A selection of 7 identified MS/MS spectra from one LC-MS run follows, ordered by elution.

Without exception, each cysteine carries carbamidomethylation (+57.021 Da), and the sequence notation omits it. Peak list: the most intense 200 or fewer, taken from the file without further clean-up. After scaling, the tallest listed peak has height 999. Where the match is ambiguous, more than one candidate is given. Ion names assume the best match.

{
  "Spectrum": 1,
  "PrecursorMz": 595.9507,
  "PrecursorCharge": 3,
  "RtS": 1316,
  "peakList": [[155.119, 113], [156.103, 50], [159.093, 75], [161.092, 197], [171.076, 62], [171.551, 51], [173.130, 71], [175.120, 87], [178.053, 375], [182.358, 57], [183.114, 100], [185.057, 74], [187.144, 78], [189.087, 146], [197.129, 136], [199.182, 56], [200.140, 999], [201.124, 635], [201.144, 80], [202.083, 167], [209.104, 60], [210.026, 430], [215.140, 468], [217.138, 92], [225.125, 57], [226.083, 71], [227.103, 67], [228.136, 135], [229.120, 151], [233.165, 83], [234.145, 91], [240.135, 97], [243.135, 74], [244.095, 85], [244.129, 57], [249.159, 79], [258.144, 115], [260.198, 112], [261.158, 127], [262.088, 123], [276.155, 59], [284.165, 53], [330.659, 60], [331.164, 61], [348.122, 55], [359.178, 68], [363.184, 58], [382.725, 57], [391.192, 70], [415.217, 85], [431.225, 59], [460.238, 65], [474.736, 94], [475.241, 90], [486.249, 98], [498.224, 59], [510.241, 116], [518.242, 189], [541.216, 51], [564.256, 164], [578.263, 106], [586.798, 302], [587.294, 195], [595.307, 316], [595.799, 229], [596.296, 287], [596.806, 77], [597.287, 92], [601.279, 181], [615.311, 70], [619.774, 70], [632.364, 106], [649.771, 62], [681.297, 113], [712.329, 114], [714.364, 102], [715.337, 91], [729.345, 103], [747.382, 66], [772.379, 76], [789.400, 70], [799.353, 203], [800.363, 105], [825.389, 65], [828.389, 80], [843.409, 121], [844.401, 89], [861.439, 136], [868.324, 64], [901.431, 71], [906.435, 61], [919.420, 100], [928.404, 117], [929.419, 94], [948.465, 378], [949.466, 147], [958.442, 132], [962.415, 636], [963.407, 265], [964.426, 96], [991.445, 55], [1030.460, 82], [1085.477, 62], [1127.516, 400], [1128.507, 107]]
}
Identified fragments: [(415.217, "y3"), (601.279, "y5"), (714.364, "y6"), (843.409, "y7"), (958.442, "y8"), (229.120, "b2"), (729.345, "b6"), (825.389, "y7-H2O"), (201.124, "a2")]
Peptide call: DIEKENVDEIDAHMK (strong, 90%)
Elemental formula: C74H120N20O29S; Calculated mass: 1784.8251 Da; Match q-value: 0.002; Stretches of unproven order: D1-I2, E3-N6, D11-A12, H13-K15

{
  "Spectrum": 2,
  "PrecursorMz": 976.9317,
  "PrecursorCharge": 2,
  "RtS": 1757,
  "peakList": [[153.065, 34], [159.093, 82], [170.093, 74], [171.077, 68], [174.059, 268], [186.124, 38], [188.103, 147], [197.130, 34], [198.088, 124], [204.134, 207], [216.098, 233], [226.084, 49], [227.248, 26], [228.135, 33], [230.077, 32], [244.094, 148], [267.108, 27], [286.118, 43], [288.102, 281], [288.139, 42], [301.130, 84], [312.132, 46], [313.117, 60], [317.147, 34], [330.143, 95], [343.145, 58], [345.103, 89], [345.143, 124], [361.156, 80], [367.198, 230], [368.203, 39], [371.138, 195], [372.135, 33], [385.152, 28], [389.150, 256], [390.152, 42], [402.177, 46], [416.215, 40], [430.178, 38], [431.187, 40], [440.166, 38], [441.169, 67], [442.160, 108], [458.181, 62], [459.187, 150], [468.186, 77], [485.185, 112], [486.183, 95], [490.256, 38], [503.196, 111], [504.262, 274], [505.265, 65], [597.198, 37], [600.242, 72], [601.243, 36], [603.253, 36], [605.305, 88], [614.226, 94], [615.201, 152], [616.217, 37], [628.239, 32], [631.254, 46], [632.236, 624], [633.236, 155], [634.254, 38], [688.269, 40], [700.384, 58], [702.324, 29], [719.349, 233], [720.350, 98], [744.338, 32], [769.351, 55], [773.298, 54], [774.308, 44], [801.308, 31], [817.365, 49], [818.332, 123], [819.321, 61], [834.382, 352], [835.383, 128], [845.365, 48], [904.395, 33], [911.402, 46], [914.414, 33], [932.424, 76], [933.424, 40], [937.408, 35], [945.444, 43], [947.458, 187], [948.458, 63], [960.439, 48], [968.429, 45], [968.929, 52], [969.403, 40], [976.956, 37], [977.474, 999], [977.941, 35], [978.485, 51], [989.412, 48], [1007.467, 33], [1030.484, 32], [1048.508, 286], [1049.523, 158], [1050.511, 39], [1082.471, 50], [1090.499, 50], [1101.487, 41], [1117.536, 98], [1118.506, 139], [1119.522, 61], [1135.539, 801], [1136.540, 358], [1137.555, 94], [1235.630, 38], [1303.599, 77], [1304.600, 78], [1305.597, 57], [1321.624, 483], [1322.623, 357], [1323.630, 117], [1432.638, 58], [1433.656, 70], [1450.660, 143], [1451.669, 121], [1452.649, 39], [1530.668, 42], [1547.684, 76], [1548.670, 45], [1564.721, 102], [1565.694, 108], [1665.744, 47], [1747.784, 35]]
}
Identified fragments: [(204.134, "y2"), (367.198, "y3"), (504.262, "y4"), (605.305, "y5"), (719.349, "y6"), (834.382, "y7"), (947.458, "y8"), (1048.508, "y9"), (1135.539, "y10"), (1321.624, "y11"), (1450.660, "y12"), (1564.721, "y13"), (1665.744, "y14"), (174.059, "b1"), (288.102, "b2"), (389.150, "b3"), (503.196, "b4"), (632.236, "b5"), (186.124, "y2-H2O"), (702.324, "y6-NH3"), (1030.484, "y9-H2O"), (1117.536, "y10-H2O"), (1118.506, "y10-NH3"), (1303.599, "y11-H2O"), (1304.600, "y11-NH3"), (1432.638, "y12-H2O"), (1547.684, "y13-NH3"), (371.138, "b3-H2O"), (485.185, "b4-H2O"), (614.226, "b5-H2O"), (615.201, "b5-NH3"), (361.156, "a3"), (188.103, "NT-CO internal"), (198.088, "NT-H2O internal"), (216.098, "NT internal"), (226.084, "NE-H2O internal"), (230.077, "DN internal"), (244.094, "NE internal"), (301.130, "HY internal"), (312.132, "NTN-H2O internal"), (330.143, "NTN internal"), (345.143, "TNE internal"), (402.177, "THY internal"), (459.187, "NTNE internal"), (468.186, "DNTH internal"), (159.093, "imm. W"), (368.203, "y3 isotope"), (390.152, "b3 isotope"), (505.265, "y4 isotope"), (633.236, "b5 isotope"), (720.350, "y6 isotope"), (835.383, "y7 isotope"), (948.458, "y8 isotope"), (1136.540, "y10 isotope"), (1305.597, "y11-NH3 isotope"), (1322.623, "y11 isotope"), (1323.630, "y11 2nd isotope"), (1451.669, "y12 isotope")]
Peptide call: [Acetyl]-MNTNEWSTIDNTHYGK (very strong, 99%)
Elemental formula: C83H121N23O30S; Calculated mass: 1951.8370 Da; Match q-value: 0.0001; Stretches of unproven order: G15-K16

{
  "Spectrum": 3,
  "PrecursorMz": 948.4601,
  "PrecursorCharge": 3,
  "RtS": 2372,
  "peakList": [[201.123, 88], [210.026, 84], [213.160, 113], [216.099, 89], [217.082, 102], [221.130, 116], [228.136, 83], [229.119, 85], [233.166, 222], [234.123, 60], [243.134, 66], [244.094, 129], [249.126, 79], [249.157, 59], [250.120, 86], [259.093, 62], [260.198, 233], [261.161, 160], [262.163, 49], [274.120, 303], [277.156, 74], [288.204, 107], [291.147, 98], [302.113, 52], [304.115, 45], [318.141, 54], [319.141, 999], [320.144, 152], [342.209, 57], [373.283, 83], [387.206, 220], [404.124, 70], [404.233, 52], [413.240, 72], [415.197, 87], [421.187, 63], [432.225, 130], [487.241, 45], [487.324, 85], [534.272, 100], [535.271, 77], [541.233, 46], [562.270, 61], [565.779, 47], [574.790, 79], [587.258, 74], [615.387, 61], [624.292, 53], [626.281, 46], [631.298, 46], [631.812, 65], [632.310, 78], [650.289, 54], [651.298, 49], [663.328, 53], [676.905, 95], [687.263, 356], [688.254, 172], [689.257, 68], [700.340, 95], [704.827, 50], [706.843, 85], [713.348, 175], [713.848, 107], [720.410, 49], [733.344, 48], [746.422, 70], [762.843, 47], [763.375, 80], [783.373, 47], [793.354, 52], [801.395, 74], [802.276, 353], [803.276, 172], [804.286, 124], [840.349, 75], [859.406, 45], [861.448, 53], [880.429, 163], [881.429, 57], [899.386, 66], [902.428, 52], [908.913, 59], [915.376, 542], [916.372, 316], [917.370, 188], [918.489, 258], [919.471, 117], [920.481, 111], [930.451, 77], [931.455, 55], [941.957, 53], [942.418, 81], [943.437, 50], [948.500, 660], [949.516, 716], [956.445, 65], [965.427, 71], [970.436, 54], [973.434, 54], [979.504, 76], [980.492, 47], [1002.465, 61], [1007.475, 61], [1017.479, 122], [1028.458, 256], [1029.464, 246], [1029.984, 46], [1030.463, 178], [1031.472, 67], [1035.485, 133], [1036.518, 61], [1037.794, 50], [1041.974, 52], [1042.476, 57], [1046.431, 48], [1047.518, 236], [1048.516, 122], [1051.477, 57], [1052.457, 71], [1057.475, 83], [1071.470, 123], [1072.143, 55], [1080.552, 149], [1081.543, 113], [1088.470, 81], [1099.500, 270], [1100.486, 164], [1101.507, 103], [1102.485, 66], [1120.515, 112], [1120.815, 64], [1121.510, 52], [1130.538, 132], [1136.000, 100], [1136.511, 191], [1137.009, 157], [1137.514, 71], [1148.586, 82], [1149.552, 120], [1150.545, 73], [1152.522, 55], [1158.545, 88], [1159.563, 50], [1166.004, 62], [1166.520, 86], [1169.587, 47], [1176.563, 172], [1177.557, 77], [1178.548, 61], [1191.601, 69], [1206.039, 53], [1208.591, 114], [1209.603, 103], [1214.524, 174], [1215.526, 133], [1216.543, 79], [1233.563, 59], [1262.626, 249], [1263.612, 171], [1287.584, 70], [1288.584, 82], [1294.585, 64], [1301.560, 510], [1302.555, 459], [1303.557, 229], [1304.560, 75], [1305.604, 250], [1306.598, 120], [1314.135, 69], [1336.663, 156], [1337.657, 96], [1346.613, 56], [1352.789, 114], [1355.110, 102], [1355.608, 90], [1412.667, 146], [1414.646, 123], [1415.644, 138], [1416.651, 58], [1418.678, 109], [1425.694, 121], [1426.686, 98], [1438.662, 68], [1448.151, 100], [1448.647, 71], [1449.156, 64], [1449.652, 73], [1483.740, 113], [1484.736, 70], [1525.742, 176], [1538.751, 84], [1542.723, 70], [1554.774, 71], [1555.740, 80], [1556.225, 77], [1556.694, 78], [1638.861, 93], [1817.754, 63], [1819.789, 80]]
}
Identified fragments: [(260.198, "y2"), (373.283, "y3"), (487.324, "y4"), (615.387, "y5"), (746.422, "y6"), (861.448, "y7"), (918.489, "y8"), (1047.518, "y9"), (1176.563, "y10"), (1305.604, "y11"), (1418.678, "y12"), (216.099, "b2"), (587.258, "b5"), (700.340, "b6"), (801.395, "b7"), (1035.485, "b9"), (1148.586, "b10"), (574.790, "b10 2+"), (1262.626, "b11"), (631.812, "b11 2+"), (1425.694, "b12"), (713.348, "b12 2+"), (1538.751, "b13"), (1158.545, "y10-H2O"), (1287.584, "y11-H2O"), (1288.584, "y11-NH3"), (783.373, "b7-H2O"), (930.451, "b8-H2O"), (1017.479, "b9-H2O"), (565.779, "b10-H2O 2+"), (704.827, "b12-NH3 2+"), (632.310, "b11 2+ isotope"), (713.848, "b12 2+ isotope"), (931.455, "b8-H2O isotope"), (1048.516, "y9 isotope"), (1177.557, "y10 isotope"), (1306.598, "y11 isotope"), (1426.686, "b12 isotope")]
Peptide call: SQYAHLTFSLNYLEEEGDMQNIIK (very strong, 99%)
Elemental formula: C126H191N31O42S; Calculated mass: 2842.3484 Da; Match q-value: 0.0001; Stretches of unproven order: S1-Q2, Y3-H5, F8-S9, I23-K24

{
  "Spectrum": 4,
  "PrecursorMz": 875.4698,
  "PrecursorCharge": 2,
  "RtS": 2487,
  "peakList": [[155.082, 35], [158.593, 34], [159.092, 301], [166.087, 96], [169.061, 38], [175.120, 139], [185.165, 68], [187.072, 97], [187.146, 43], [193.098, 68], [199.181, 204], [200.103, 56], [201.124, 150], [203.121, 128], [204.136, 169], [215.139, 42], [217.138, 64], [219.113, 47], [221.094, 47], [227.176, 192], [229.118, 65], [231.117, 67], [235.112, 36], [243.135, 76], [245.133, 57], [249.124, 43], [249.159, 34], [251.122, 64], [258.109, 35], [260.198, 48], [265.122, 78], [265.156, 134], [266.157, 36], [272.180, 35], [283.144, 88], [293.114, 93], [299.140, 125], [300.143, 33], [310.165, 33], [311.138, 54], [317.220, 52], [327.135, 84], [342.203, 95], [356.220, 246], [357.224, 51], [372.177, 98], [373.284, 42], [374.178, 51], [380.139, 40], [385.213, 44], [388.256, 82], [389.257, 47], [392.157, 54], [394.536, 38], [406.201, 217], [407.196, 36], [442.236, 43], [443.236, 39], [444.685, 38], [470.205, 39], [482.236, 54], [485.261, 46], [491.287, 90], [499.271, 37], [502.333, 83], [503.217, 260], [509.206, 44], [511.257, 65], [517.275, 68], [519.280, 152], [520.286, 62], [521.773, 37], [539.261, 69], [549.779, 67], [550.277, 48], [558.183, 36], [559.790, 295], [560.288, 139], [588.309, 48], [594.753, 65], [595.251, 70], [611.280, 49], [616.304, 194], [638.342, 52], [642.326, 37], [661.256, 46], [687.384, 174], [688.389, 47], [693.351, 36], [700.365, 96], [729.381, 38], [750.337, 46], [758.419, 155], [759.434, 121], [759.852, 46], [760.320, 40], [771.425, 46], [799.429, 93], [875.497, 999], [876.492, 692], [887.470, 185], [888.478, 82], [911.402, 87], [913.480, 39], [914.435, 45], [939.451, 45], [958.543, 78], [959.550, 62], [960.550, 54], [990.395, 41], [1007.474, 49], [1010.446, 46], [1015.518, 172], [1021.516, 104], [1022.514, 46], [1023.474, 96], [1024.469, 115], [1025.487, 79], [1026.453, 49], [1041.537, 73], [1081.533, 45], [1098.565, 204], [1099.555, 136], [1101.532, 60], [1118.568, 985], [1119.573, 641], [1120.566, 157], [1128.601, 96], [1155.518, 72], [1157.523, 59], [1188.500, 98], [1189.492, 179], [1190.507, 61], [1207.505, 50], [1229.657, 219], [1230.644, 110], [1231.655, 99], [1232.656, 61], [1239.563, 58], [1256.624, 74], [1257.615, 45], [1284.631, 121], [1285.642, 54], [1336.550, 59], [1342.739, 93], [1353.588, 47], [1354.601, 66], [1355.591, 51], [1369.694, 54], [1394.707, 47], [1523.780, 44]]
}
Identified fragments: [(175.120, "y1"), (1021.516, "y8"), (511.257, "y8 2+"), (1118.568, "y9"), (559.790, "y9 2+"), (1394.707, "y11"), (1523.780, "y12"), (227.176, "b2"), (356.220, "b3"), (519.280, "b4"), (1101.532, "y9-NH3"), (199.181, "a2"), (491.287, "a4"), (406.201, "IEY internal"), (357.224, "b3 isotope"), (520.286, "b4 isotope"), (560.288, "y9 2+ isotope"), (1022.514, "y8 isotope"), (1119.573, "y9 isotope")]
Peptide call: IIEYLPPICESFLR (strong, 90%)
Elemental formula: C82H128N18O22S; Calculated mass: 1748.9171 Da; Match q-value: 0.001; Stretches of unproven order: P7-L13
Apparently also in the isolation window: RVEESVVNQGWITLQEAGINLDR (3+), giving y4 517.275, y6 687.384, b6 700.365, y7 758.419, b7 799.429, b8 913.480, y9 1015.518, b9 1041.537, y10 1128.601, y11 1229.657, b11 1284.631, y12 1342.739

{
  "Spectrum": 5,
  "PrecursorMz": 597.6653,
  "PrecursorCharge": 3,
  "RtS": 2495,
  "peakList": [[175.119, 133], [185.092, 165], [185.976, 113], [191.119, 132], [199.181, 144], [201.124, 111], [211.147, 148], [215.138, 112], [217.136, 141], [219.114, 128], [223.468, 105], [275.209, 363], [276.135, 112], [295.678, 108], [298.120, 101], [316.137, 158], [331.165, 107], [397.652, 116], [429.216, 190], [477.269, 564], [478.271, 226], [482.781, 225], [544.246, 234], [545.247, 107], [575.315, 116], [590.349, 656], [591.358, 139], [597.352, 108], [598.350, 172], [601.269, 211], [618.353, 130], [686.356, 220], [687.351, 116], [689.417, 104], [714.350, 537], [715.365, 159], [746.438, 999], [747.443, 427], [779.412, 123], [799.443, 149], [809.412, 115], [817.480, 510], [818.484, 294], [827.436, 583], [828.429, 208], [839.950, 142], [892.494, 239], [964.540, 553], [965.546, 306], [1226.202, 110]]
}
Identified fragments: [(275.209, "y2"), (477.269, "y4"), (590.349, "y5"), (295.678, "y5 2+"), (689.417, "y6"), (746.438, "y7"), (817.480, "y8"), (964.540, "y9"), (482.781, "y9 2+"), (211.147, "b2"), (429.216, "b4"), (714.350, "b7"), (827.436, "b8"), (809.412, "b8-H2O"), (686.356, "a7"), (799.443, "a8"), (185.092, "PS internal"), (191.119, "FA-CO internal"), (201.124, "IS internal"), (219.114, "FA internal"), (276.135, "FAG internal"), (544.246, "PSMLD internal"), (601.269, "PSMLDG internal"), (478.271, "y4 isotope"), (545.247, "PSMLD internal isotope"), (747.443, "y7 isotope"), (818.484, "y8 isotope"), (965.546, "y9 isotope")]
Peptide call: IPSMLDGIFAGVISDKK (very strong, 98%)
Elemental formula: C81H135N19O24S; Calculated mass: 1789.9648 Da; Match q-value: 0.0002; Stretches of unproven order: I1-P2, S3-M4, L5-G7, S14-D15

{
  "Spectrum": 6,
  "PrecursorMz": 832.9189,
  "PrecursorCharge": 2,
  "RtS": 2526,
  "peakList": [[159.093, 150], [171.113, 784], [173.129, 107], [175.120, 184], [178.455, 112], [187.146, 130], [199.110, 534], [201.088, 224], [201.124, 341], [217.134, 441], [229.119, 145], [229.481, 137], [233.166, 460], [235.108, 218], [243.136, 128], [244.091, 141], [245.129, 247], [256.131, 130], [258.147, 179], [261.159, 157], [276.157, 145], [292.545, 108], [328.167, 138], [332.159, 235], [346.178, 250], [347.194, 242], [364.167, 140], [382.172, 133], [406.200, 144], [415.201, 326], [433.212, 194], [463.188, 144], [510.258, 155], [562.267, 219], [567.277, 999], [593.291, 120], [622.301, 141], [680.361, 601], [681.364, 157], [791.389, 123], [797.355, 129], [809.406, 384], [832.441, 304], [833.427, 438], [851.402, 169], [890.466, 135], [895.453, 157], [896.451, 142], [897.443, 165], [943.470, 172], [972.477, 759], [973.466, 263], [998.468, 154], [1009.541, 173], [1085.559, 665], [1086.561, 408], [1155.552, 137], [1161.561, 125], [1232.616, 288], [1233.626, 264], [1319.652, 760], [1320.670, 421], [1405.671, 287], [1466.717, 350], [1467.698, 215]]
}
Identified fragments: [(276.157, "y2"), (347.194, "y3"), (510.258, "y4"), (567.277, "y5"), (680.361, "y6"), (809.406, "y7"), (972.477, "y8"), (1085.559, "y9"), (1232.616, "y10"), (1319.652, "y11"), (1466.717, "y12"), (199.110, "b2"), (346.178, "b3"), (433.212, "b4"), (1155.552, "b10"), (258.147, "y2-H2O"), (791.389, "y7-H2O"), (328.167, "b3-H2O"), (415.201, "b4-H2O"), (562.267, "b5-H2O"), (171.113, "a2"), (201.088, "AE internal"), (217.134, "PF-CO internal"), (233.166, "FL-CO internal"), (235.108, "FS internal"), (243.136, "EI internal"), (245.129, "PF internal"), (261.159, "FL internal"), (332.159, "PFS internal"), (406.200, "LYE internal"), (681.364, "y6 isotope"), (1086.561, "y9 isotope"), (1233.626, "y10 isotope")]
Peptide call: TPFSFLYEIGYAEK (very strong, 99%)
Elemental formula: C81H113N15O23; Calculated mass: 1663.8134 Da; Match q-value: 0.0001; Stretches of unproven order: T1-P2, E13-K14

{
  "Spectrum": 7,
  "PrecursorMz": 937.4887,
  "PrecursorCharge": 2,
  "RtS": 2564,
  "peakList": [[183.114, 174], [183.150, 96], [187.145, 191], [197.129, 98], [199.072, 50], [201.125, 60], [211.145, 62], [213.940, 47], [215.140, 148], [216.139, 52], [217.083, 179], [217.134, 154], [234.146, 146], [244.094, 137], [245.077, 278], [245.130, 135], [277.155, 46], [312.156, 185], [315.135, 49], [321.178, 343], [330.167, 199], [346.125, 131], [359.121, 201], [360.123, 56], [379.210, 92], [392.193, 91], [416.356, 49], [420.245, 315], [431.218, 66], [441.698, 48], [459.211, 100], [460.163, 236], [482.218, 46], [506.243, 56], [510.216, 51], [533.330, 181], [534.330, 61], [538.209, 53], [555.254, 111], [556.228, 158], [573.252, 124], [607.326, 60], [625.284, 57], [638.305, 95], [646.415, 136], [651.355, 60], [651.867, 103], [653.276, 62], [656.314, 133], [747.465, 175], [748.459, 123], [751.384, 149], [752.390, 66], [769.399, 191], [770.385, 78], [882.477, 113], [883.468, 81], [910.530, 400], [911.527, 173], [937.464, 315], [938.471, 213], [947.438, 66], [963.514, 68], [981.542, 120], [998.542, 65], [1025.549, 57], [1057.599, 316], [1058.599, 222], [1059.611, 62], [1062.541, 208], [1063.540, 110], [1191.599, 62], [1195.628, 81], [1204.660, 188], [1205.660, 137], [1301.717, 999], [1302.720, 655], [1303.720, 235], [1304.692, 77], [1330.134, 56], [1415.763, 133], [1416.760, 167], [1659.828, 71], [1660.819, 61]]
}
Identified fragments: [(234.146, "y2"), (321.178, "y3"), (420.245, "y4"), (533.330, "y5"), (646.415, "y6"), (747.465, "y7"), (910.530, "y8"), (1057.599, "y9"), (1204.660, "y10"), (1301.717, "y11"), (651.355, "y11 2+"), (1415.763, "y12"), (1659.828, "y14"), (215.140, "b2"), (330.167, "b3"), (459.211, "b4"), (573.252, "b5"), (197.129, "b2-H2O"), (312.156, "b3-H2O"), (556.228, "b5-NH3"), (653.276, "b6-NH3"), (187.145, "a2"), (431.218, "a4"), (199.072, "TD-H2O internal"), (217.083, "TD internal"), (217.134, "PF-CO internal"), (244.094, "EN internal"), (245.077, "DE internal"), (245.130, "PF internal"), (346.125, "TDE internal"), (359.121, "DEN internal"), (506.243, "NPFF internal"), (656.314, "PFFYT internal"), (769.399, "PFFYTL internal"), (360.123, "DEN internal isotope"), (534.330, "y5 isotope"), (911.527, "y8 isotope"), (1058.599, "y9 isotope"), (1059.611, "y9 2nd isotope"), (1205.660, "y10 isotope"), (1302.720, "y11 isotope"), (1303.720, "y11 2nd isotope"), (1416.760, "y12 isotope"), (1660.819, "y14 isotope")]
Peptide call: ITDENPFFYTLIVSSK (very strong, 99%)
Elemental formula: C88H132N18O27; Calculated mass: 1872.9509 Da; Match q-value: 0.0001; Stretches of unproven order: I1-T2, S15-K16

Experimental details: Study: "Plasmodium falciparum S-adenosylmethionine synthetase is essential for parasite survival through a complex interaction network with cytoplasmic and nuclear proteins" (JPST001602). Sample details: organism: Plasmodium falciparum; strain: NF54; extract: streptavidin pull-down of biotinylated proteins; method: nanoLC-MS/MS Orbitrap Exploris 480 DDA positive mode. Enzymatic digestion was performed using trypsin. Fragmented using HCD.